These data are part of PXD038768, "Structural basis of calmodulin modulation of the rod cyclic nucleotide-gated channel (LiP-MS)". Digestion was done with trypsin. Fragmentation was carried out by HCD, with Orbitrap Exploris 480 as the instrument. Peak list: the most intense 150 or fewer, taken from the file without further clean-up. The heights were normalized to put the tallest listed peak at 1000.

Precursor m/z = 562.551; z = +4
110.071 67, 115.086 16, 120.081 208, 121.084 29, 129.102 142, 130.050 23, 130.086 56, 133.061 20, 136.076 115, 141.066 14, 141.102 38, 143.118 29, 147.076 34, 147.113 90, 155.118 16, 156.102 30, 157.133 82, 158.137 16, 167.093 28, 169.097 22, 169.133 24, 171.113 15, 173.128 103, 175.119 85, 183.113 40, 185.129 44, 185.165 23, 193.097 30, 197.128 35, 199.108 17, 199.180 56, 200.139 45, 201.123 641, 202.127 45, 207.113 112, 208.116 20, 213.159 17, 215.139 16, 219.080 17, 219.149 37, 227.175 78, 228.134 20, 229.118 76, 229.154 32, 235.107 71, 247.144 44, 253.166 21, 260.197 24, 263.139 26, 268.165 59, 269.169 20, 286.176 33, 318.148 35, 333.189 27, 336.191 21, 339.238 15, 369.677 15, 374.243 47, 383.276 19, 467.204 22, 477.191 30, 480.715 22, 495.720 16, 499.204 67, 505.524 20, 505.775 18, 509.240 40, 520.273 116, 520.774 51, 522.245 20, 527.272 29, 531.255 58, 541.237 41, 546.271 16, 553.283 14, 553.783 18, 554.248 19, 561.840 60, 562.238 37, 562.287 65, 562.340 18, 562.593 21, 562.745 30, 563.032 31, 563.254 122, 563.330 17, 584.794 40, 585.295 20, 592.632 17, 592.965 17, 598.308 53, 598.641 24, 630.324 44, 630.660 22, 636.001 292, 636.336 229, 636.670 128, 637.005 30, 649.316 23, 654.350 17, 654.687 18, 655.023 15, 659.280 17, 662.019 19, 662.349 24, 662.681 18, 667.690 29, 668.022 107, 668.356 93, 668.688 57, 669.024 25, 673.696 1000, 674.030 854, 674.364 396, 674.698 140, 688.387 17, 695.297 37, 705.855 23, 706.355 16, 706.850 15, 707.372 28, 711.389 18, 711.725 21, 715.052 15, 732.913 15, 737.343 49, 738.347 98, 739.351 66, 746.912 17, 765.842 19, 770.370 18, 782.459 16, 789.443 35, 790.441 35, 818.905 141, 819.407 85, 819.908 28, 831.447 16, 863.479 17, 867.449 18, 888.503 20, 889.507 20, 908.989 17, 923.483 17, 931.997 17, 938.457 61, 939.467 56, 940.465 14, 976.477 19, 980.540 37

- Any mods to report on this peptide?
  Affirmative: carbamidomethylation on H15.

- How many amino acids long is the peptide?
  Length: 18 residues.

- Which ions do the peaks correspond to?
  175.119 y1 | 333.189 y3 | 527.272 y4 | 520.273 y8 2+ | 584.794 y9 2+ | 649.316 y10 2+ | 705.855 y11 2+ | 818.905 y13 2+ | 546.271 y13 3+ | 598.308 y14 3+ | 636.001 y15 3+ | 673.696 y16 3+ | 505.524 y16 4+ | 711.389 y17 3+ | 229.118 b2 | 668.022 b16 3+ | 201.123 a2 | 199.180 internal-IL-CO | 227.175 internal-IL | 383.276 internal-LLR | 110.071 imm H | 202.127 a2 13C | 505.775 y16 4+ 13C | 520.774 y8 2+ 13C | 585.295 y9 2+ 13C | 598.641 y14 3+ 13C | 636.336 y15 3+ 13C | 636.670 y15 3+ 13C2 | 637.005 y15 3+ 13C3 | 668.356 b16 3+ 13C | 668.688 b16 3+ 13C2 | 669.024 b16 3+ 13C3 | 674.030 y16 3+ 13C | 674.364 y16 3+ 13C2 | 674.698 y16 3+ 13C3 | 706.355 y11 2+ 13C | 706.850 y11 2+ 13C2 | 711.725 y17 3+ 13C | 819.407 y13 2+ 13C | 819.908 y13 2+ 13C2

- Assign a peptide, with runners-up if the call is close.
  DILLRPELEELRNEH(cam)SAR - 85%